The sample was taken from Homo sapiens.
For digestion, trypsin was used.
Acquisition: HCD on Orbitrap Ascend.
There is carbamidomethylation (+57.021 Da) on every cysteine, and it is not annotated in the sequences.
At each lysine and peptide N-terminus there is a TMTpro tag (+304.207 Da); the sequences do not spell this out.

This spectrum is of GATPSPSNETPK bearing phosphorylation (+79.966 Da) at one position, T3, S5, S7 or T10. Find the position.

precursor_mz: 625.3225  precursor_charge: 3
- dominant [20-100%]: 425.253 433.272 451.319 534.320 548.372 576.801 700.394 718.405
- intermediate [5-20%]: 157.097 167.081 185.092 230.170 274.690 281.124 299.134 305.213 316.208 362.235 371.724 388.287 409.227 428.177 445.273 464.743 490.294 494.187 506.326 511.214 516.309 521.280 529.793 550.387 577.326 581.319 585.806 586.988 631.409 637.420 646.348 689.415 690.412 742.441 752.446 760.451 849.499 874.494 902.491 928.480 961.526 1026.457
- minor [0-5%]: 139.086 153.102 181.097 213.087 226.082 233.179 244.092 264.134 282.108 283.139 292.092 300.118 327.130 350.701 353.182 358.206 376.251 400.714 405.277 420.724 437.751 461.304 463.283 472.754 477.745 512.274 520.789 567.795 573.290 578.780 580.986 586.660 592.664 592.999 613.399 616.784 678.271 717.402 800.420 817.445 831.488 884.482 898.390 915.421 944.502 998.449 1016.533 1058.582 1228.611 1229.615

Looking at b7 at 902.491 and b8 at 1016.533, the match is with T10, not with S7. b5 at 718.405, b7 at 902.491 and b8 at 1016.533: consistent with T10, not with S5. T10 fits b3 at 534.320, b5 at 718.405 and b7 at 902.491; the alternative, T3, fails to. GATPSPSNET(ph)PK, with T10 as the site.

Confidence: firm
Explained peaks: 451.319 = y1; 548.372 = y2; 274.690 = y2^2; 578.780 = y7^2; 362.235 = b1; 433.272 = b2; 534.320 = b3; 718.405 = b5; 902.491 = b7; 1016.533 = b8; 631.409 = y3-98; 316.208 = y3-98^2; 760.451 = y4-98; 874.494 = y5-98; 437.751 = y5-98^2; 961.526 = y6-98; 1058.582 = y7-98; 529.793 = y7-98^2; 516.309 = b3-18; 700.394 = b5-18; 884.482 = b7-18; 1228.611 = b10-98; 405.277 = a2; 506.326 = a3; 690.412 = a5; 592.664 = precursor-98^3; 157.097 = int(PS-28); 167.081 = int(PS-18); 185.092 = int(PS); 226.082 = int(NE-18); 244.092 = int(NE); 281.124 = int(PSN-18); 299.134 = int(PSN); 428.177 = int(PSNE); 305.213 = whole tag; 592.999 = precursor-98^3 M+1; 1229.615 = b10-98 M+1